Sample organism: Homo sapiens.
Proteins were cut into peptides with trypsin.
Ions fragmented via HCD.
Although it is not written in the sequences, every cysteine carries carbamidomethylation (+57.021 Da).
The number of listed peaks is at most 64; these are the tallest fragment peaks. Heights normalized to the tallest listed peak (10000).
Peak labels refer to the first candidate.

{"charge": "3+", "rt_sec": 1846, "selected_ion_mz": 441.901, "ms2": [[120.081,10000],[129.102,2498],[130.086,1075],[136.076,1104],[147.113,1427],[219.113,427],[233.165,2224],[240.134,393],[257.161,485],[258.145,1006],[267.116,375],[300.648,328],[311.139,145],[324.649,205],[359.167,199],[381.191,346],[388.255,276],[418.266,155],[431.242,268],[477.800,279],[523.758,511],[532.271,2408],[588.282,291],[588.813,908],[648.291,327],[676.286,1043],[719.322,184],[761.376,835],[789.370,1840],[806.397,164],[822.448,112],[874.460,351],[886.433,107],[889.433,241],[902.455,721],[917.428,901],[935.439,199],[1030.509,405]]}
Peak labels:
  147.113 y1
  388.255 y3
  431.242 y6 2+
  532.271 y8 2+
  588.813 y9 2+
  129.102 y1-H2O
  130.086 y1-NH3
  257.161 y2-H2O
  258.145 y2-NH3
  523.758 y8-NH3 2+
  233.165 a2
  359.167 internal-SDR
  120.081 immonium F
Ranked matches: {"FLSDRWMLQK": "confident, 99%"}
Molecular formula: C61H94N16O15S
Cleavages seen: 5 of 9
Source protein: Cystathionine beta-synthase (CBS, P35520)
Location: 385-394
Species: Homo sapiens
Precursor neutral mass: 1322.681 Da
Order taken from the database: S3-D4, R5-M7, L8-Q9